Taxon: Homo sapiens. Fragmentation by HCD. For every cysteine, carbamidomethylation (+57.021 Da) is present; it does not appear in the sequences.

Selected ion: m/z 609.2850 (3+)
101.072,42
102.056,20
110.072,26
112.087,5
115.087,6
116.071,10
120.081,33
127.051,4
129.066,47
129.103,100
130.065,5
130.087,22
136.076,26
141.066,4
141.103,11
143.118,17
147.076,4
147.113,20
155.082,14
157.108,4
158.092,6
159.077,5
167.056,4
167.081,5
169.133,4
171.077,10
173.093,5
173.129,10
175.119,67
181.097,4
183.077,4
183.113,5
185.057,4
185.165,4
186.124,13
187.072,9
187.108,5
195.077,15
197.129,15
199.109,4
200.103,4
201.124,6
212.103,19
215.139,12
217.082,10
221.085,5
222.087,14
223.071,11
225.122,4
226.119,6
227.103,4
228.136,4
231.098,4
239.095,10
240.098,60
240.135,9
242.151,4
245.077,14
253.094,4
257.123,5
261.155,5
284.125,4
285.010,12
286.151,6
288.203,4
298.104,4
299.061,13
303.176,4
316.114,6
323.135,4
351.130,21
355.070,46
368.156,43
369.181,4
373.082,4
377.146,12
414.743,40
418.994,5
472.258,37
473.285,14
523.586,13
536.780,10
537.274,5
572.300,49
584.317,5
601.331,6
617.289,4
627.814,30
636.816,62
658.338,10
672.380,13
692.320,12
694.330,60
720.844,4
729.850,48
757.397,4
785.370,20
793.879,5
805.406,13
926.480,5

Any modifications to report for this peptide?
Yes, it bears cyclisation to pyroglutamate on the N-terminus.

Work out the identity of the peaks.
{"y1 +R": 175.119, "y2 +Q": 303.176, "y4 +GL": 473.285, "y6 +AQ": 672.380, "y7(2+) +R": 414.743, "y8(2+) +D": 472.258, "y9(2+) +E": 536.780, "y10(2+) +A": 572.300, "y11(2+) +E": 636.816, "y12(2+) +D": 694.330, "y13(2+) +A": 729.850, "y14(2+) +Q": 793.879, "b2 +[-17.0265]-QQ": 240.098, "b3 +Q": 368.156, "y1-H2O": 157.108, "y1-NH3": 158.092, "y2-NH3": 286.151, "y5-NH3": 584.317, "y8-NH3": 926.480, "y11-H2O(2+)": 627.814, "y13-H2O(2+)": 720.844, "y14-NH3(2+)": 785.370, "b2-H2O": 222.087, "b2-NH3": 223.071, "b3-NH3": 351.130, "a2": 212.103, "int(AD-CO)": 159.077, "int(AD)": 187.072, "int(QA)": 200.103, "int(DE-CO)": 217.082, "int(LQ)": 242.151, "int(DE)": 245.077, "int(QQ)": 257.123, "int(ADE-H2O)": 298.104, "int(ADE)": 316.114, "Imm-Q": 101.072, "Imm-E": 102.056, "Imm-R-NH3": 112.087}

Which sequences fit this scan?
{"[-17.0265]-QQQADEAEDRAQGLQR": "high"}

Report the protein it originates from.
Tropomyosin alpha-4 chain (TPM4, P67936), residues 18 to 33.

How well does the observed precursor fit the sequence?
Error -1.0 ppm vs. calculated m/z 609.2856.